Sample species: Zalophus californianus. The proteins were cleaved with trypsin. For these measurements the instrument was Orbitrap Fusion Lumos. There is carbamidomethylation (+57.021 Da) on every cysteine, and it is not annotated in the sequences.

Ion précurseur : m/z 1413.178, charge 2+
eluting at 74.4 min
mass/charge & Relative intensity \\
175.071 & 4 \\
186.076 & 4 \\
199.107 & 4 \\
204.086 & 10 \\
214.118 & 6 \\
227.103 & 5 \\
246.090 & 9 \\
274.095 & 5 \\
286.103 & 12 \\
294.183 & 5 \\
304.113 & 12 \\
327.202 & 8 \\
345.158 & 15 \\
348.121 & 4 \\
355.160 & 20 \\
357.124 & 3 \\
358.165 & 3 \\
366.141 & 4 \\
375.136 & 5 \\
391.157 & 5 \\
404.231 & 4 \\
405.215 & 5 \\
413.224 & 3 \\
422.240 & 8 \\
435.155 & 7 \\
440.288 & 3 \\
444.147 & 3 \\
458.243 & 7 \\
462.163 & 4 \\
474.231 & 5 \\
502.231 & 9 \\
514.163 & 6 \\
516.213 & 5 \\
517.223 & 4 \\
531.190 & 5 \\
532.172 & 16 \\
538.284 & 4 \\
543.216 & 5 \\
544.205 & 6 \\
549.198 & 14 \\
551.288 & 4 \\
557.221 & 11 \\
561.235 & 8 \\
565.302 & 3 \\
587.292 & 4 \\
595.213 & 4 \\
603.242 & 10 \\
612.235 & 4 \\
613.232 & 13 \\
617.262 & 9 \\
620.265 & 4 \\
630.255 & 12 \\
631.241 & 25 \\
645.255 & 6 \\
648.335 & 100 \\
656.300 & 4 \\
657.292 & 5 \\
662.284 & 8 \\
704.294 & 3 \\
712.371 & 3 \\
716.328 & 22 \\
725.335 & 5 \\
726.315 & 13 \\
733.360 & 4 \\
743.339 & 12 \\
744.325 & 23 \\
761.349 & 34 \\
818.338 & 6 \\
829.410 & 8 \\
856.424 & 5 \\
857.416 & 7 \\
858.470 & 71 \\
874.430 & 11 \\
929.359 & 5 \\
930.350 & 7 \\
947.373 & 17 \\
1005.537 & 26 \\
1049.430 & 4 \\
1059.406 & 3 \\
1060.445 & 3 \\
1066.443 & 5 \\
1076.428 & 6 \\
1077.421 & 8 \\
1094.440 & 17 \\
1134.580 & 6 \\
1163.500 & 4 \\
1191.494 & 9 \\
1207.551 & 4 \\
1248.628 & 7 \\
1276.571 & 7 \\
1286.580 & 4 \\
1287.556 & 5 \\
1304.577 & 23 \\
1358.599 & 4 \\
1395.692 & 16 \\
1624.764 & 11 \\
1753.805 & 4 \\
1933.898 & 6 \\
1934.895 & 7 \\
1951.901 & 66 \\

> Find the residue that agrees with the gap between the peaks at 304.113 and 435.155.
The gap is 131.042, which matches methionine (M), residue mass 131.040.

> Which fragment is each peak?
y2 +FK at 294.183; y3 +Q at 422.240; y4 +E at 551.288; y5 +P at 648.335; y7 +PI at 858.470; y8 +F at 1005.537; y9 +E at 1134.580; y10 +N at 1248.628; y11 +F at 1395.692; y14 +GGD at 1624.764; y15 +E at 1753.805; y17 +PT at 1951.901; b2 +SS at 175.071; b3 +E at 304.113; b4 +M at 435.155; b5 +N at 549.198; b7 +VL at 761.349; b8 +I at 874.430; y3-H2O at 404.231; y3-NH3 at 405.215; y17-H2O at 1933.898; y17-NH3 at 1934.895; b3-H2O at 286.103; b5-H2O at 531.190; b5-NH3 at 532.172; b6-H2O at 630.255; b6-NH3 at 631.241; b7-H2O at 743.339; b7-NH3 at 744.325; b8-H2O at 856.424; int. PT at 199.107; int. NV at 214.118; int. PE at 227.103; int. MN at 246.090; int. NVL at 327.202; int. MNV at 345.158; int. SEM at 348.121; int. PEQ at 355.160; int. NVLI at 440.288; int. MNVL at 458.243; int. SEMN at 462.163; int. PEQF at 502.231; int. PTEGGD at 557.221

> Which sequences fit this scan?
{"SSEMNVLIPTEGGDFNEFPIPEQFK": "confident, 99%"}

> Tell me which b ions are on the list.
b2, b3, b4, b5, b7 and b8.

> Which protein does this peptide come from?
Adenylyl cyclase-associated protein (CAP1, A0A6J2E6C3), residues 433 to 457.